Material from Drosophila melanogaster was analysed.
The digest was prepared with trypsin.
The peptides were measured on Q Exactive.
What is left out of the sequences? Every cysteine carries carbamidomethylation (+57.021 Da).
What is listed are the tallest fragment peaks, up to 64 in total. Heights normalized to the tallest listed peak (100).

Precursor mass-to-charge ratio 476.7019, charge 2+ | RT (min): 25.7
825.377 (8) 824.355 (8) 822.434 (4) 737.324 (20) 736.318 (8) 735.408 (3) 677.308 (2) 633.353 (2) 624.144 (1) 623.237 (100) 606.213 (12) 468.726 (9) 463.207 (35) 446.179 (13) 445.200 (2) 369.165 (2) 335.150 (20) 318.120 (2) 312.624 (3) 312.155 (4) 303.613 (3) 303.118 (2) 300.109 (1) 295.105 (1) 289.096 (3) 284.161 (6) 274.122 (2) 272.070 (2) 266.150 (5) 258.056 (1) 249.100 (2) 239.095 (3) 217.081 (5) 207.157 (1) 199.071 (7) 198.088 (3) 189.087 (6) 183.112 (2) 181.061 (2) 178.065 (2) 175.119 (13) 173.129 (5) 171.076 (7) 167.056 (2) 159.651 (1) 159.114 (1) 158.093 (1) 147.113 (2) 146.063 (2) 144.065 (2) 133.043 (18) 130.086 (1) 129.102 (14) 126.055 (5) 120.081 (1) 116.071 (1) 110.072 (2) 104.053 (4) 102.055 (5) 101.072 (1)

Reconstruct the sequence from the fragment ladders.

The precursor appears at m/z 476.7019 with charge 2+; its neutral mass is 951.389 Da.

In the y series, reading runs from the C-terminus and begins at water plus a proton (19.018):
y1 175.119: +156.101 = R
y2 335.150: +160.031 = C(+57.02)
y3 463.207: +128.057 = Q
y4 623.237: +160.030 = C(+57.02)
y5 736.318: +113.081 = L/I
Delta mass, final y ion to intact peptide (MH+): 216.08 = a gap (could be D + T, or E + S, in either order)

So far the sequence reads [gap 216.08]LCQCR, with masses in place of the unread parts. L is written for L/I.

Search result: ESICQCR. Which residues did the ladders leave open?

216.08: ES, 216.075 by calculation
Calculated mass 951.390 Da; observed 951.389 Da.

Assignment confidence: 0.99
Ions assigned:
imm Q 101.072
a1 102.055
imm C(cam) 133.043
y1-NH3 158.093
y1 175.119
a2 189.087
b2-H2O 199.071
b2 217.081
int IC 274.122
int CQ 289.096
y4-NH3++ 303.613
b3-H2O 312.155
y2-NH3 318.120
y2 335.150
y3-H2O 445.200
y3-NH3 446.179
y3 463.207
y4-NH3 606.213
y4 623.237
y5 736.318